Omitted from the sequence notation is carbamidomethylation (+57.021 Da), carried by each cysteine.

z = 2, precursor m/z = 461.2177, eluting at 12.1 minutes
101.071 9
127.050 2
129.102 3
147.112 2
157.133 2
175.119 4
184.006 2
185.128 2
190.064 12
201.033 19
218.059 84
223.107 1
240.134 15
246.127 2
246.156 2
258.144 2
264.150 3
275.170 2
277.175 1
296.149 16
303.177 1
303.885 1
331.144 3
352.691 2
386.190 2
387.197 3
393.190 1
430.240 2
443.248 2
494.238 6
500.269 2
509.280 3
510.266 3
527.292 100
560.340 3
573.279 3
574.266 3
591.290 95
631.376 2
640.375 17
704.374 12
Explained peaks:
y1 +R 175.12
y2 +A 246.16
y3 +M[+15.9949] 393.19
y4 +T 494.24
y5 +P 591.29
y5(2+) 296.15
y6 +I 704.37
y6(2+) 352.69
b2 +GC 218.06
b3 +I 331.14
y4-CH4SO 430.24
y5-CH4SO 527.29
y5-H2O 573.28
y5-NH3 574.27
y5-CH4SO(2+) 264.15
y6-CH4SO 640.38
a2 190.06
Best candidate: GCIPTM[+15.9949]AR 99%
PTMs: oxidation on M6; Molecular formula: C36H64N12O12S2; Theoretical neutral mass: 920.4208 Da; Error: +0.0 ppm; Matched intensity: 81%; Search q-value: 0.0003; Protein: Mitochondrial 2-oxoglutarate/malate carrier protein (SLC25A11, Q02978); Protein's organism: Homo sapiens; Residues the ladder does not order: G1-C2

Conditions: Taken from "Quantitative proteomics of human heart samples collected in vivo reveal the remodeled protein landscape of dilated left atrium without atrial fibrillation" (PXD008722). The sample originates from Homo sapiens. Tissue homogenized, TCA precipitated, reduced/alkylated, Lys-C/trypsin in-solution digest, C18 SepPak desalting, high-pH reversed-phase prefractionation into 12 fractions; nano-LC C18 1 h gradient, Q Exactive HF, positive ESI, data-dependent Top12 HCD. Sample conditions: material: right atrium biopsy; clinical group: mitral valve regurgitation; fraction: 8. Proteolytic enzyme: trypsin. Fragment ions were generated by HCD.